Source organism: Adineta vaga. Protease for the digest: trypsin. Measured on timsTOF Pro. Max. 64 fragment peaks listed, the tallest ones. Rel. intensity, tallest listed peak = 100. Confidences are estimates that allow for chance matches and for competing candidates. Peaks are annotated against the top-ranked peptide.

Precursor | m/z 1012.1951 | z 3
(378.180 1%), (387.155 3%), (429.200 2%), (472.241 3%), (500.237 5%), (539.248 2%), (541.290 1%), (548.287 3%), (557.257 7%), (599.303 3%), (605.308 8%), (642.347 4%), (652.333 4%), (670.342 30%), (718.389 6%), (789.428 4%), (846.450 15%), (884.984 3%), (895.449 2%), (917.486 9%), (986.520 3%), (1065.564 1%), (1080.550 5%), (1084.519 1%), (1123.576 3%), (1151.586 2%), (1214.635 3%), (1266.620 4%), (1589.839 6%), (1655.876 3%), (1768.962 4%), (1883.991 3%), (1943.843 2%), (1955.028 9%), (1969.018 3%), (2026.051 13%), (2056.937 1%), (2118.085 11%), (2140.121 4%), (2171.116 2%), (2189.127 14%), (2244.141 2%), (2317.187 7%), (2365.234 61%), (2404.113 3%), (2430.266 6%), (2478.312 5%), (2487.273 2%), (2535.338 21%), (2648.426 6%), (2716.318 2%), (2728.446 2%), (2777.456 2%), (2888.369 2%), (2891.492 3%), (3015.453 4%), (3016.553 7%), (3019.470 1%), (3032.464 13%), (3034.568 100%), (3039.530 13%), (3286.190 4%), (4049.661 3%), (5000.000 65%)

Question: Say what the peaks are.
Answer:
378.18	y3
548.29	y5
605.31	y6
718.39	y7
789.43	y8
846.45	y9
917.49	y10
1080.55	y11
1151.59	y12
1266.62	y13
1589.84	y16
2140.12	y22
2365.23	y24
2478.31	y25
2535.34	y26
2648.43	y27
2777.46	y28
387.16	b4
500.24	b5
557.26	b6
670.34	b7
895.45	b9
1065.56	b11
1655.88	b17
1768.96	b18
884.98	b18²⁺
1883.99	b19
1955.03	b20
2118.09	b21
2189.13	b22
1123.58	b23²⁺
2317.19	b24
2430.27	b25
2487.27	b26
2728.45	b29
539.25	b6-H2O
652.33	b7-H2O
642.35	b13-H2O²⁺
2171.12	b22-H2O
472.24	a5
3034.57	precursor
429.20	ADEL internal

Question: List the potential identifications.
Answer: AADELGLPQGIHVGSPLIDAYAGALGGLAC(+57.02)K, 99%

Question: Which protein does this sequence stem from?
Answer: FGGY carbohydrate kinase domain-containing protein (JYZ213_LOCUS13660, A0A814DMQ8, Adineta steineri), residues 641 to 671; the same sequence is also encoded elsewhere (other genes: 6).

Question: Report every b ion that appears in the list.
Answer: b4, b5, b6, b7, b9, b11, b17, b18, b19, b20, b21, b22, b23, b24, b25, b26 and b29.

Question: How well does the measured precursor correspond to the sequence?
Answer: The mass error is +1.4 ppm, as the calculated m/z is 1012.1937.

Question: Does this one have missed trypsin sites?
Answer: None.